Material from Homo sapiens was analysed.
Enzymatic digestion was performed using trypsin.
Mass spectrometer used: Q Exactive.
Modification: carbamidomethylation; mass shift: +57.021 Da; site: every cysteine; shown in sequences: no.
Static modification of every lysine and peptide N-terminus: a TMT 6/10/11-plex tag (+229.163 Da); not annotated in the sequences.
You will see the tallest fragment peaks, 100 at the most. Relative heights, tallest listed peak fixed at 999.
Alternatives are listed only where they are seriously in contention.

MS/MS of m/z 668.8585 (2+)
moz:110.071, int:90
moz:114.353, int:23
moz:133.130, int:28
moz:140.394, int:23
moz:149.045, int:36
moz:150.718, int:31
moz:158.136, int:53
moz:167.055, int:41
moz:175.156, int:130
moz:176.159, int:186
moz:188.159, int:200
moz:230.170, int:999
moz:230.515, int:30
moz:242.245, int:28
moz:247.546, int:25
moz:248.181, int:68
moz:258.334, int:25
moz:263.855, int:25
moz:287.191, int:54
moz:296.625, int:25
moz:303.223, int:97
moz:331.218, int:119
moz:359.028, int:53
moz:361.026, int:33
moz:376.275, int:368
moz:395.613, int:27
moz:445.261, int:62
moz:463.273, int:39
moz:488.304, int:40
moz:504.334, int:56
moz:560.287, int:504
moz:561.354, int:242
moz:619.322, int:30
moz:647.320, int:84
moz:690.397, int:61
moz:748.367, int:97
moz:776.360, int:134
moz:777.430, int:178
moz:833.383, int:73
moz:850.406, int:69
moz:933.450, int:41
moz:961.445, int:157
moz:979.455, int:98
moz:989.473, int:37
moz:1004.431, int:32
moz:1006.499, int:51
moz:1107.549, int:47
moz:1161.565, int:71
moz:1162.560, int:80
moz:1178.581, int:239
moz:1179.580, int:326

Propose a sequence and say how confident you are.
{"TNDSEGQK": 0.99}

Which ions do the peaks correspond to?
tag ion 230.170; b3 560.287; y1 376.275; y3 561.354; y5 777.430; b7 961.445; b5 776.360; b1 331.218; a5 748.367; a1 303.223; b4 647.320; b6 833.383; b2 445.261; y4 690.397; y2 504.334; y7 1006.499; a7 933.450; y7-17 989.473; a4 619.322